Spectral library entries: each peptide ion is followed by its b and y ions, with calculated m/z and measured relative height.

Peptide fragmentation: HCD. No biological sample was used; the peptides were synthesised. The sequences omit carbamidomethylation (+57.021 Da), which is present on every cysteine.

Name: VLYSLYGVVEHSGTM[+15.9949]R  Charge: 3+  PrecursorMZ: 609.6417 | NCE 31
175.119; 79 y1
213.160; 999 b2
352.661; 108 y6++
376.223; 86 b3
417.182; 57 y7++
463.255; 72 b4
466.716; 220 y8++
480.223; 138 y4
516.251; 111 y9++
544.761; 597 y10++
567.255; 344 y5
626.293; 947 y11++
682.835; 438 y12++
704.314; 424 y6
726.351; 754 y13++
739.403; 56 b6
807.883; 936 y14++
833.357; 464 y7
864.425; 137 y15++
932.425; 555 y8
1088.515; 446 y10
1251.579; 183 y11
1451.695; 23 y13

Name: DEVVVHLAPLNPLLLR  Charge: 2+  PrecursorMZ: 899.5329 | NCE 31
175.119; 78 y1
245.077; 359 b2
288.203; 31 y2
344.145; 746 b3
401.287; 20 y3
443.214; 534 b4
468.305; 14 y8++
514.371; 10 y4
542.282; 148 b5
611.424; 72 y5
628.896; 235 y11++
678.430; 57 y12++
679.341; 401 b6
725.467; 35 y6
727.964; 27 y13++
777.498; 15 y14++
792.425; 245 b7
838.551; 24 y7
842.019; 18 y15++
863.462; 187 b8
935.604; 892 y8
1006.641; 999 y9
1073.599; 14 b10
1119.725; 652 y10
1187.642; 31 b11
1256.784; 615 y11
1355.852; 201 y12
1397.779; 10 b13
1454.921; 36 y13

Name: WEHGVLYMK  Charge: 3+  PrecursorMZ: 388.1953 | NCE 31
147.113; 999 y1
278.153; 875 y2
327.188; 20 y5++
424.228; 268 y7++
441.217; 668 y3
453.188; 24 b3
488.750; 126 y8++
510.210; 116 b4
554.301; 501 y4
609.278; 151 b5
653.369; 82 y5
710.391; 407 y6
722.362; 88 b6